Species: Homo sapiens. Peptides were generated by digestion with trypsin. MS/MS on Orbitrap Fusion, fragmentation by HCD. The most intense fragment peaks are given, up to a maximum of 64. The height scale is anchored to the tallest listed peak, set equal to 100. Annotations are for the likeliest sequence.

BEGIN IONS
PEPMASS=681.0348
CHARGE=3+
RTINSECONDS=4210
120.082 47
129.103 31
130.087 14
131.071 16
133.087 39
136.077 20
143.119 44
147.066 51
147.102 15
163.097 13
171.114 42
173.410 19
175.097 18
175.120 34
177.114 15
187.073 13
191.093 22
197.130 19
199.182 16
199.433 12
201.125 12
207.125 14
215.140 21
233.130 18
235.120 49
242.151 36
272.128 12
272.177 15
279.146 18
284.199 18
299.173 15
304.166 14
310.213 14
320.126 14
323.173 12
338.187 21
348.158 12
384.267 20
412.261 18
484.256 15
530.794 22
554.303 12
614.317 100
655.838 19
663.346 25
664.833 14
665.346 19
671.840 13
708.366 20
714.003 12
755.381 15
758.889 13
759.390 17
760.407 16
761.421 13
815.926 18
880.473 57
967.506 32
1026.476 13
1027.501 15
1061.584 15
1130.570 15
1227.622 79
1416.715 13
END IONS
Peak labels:
* 175.120 = y1 +R
* 304.166 = y2 +E
* 554.303 = y4 +HL
* 880.473 = y7 +PTQ
* 967.506 = y8 +S
* 484.256 = y8²⁺
* 1130.570 = y9 +Y
* 1227.622 = y10 +P
* 614.317 = y10²⁺
* 664.833 = y11²⁺ +T
* 758.889 = y13²⁺ +TS
* 171.114 = b2 +GL
* 284.199 = b3 +L
* 412.261 = b5 +GA
* 665.346 = y5-NH3
* 655.838 = y11-H2O²⁺
* 143.119 = a2
* 242.151 = internal LGA
* 348.158 = internal PYS
* 136.077 = Y immonium
* 759.390 = y13²⁺+i
Peptide candidates:
- GLLGALTSTPYSPTQHLER: almost certain
Mods: none
Molecular formula: C90H145N25O29
Matched intensity: 43%
Cleavages seen: 12 of 18
Protein: CYFIP-related Rac1 interactor B (CYRIB, Q9NUQ9)
Species: Homo sapiens
Measured neutral mass: 2040.083 Da
Residues whose order the peaks leave open: G1-L2, G4-A5, T7-S8, P13-Q15, H16-L17